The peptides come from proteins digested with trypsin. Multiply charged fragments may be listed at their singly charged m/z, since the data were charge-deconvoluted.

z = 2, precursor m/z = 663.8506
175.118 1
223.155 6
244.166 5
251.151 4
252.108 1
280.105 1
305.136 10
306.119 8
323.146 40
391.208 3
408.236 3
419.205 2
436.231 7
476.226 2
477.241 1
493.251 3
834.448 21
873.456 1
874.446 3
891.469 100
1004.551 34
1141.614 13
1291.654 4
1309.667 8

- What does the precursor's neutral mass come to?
  Take the m/z, subtract 1.00728, multiply what remains by 2, and you get 1325.687 Da.

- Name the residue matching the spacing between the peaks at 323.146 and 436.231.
  The spacing of 113.085 matches leucine or isoleucine (L/I), whose residue mass is 113.084.

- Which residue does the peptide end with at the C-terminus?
  Arginine, symbol R.

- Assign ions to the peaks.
  175.118 (y1 +R) | 477.241 (y5) | 834.448 (y8 +PFL) | 891.469 (y9 +G) | 1004.551 (y10 +I) | 1141.614 (y11 +H) | 323.146 (b3 +ANH) | 436.231 (b4 +I) | 493.251 (b5 +G) | 873.456 (y9-H2O) | 874.446 (y9-NH3) | 305.136 (b3-H2O) | 306.119 (b3-NH3) | 419.205 (b4-NH3) | 476.226 (b5-NH3) | 408.236 (a4) | 223.155 (HI-CO internal) | 251.151 (HI internal) | 252.108 (NH internal)

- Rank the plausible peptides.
  ANHIGPFLASGSR 99%

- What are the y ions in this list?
  y1, y5, y8, y9, y10 and y11.